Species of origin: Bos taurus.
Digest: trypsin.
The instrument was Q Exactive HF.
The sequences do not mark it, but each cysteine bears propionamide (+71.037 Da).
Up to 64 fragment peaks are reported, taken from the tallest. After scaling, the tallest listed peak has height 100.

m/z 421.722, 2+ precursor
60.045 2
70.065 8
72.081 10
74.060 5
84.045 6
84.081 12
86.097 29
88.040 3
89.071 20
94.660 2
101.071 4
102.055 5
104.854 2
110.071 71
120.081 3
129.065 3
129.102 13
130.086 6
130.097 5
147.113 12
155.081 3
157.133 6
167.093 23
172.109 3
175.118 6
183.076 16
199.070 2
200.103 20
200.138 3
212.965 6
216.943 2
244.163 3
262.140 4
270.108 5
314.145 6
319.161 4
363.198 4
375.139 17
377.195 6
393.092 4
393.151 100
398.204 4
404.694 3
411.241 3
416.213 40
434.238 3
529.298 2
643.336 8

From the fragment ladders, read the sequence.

With a charge of 2+, the precursor at m/z 421.722 amounts to 841.429 Da as a neutral molecule.

y-ion series, C-terminus onward, starting at 19.018 (water plus a proton):
y1 147.113: +128.095 = K
y2 262.140: +115.027 = D
y3 319.161: +57.021 = G
y4 416.213: +97.052 = P
y5 529.298: +113.085 = L/I
y6 643.336: +114.038 = N
How far from the last y ion to MH+? 199.10 = possibly A + Q

b series, read from the N-terminus, starting from a proton (1.007):
b2 200.103: +199.096 = possibly A + Q
b3 314.145: +114.042 = N

Partial sequence: [199.096]NLPGDK. L = Leu or Ile.

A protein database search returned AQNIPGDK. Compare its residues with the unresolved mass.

199.096: AQ, 199.096 by calculation
Peptide mass: 841.429 Da (calculated).

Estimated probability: 99%
Annotation: y1 = 147.113; y2 = 262.140; y3 = 319.161; y4 = 416.213; y5 = 529.298; y6 = 643.336; b2 = 200.103; b3 = 314.145; y1-H2O = 129.102; y1-NH3 = 130.086; y4-H2O = 398.204; y7-H2O++ = 377.195; b2-NH3 = 183.076; a2 = 172.109; int PGD = 270.108; P immonium = 70.065; Q-NH3 immonium = 84.045; K-NH3 immonium = 84.081; L/I immonium = 86.097; D immonium = 88.040; Q immonium = 101.071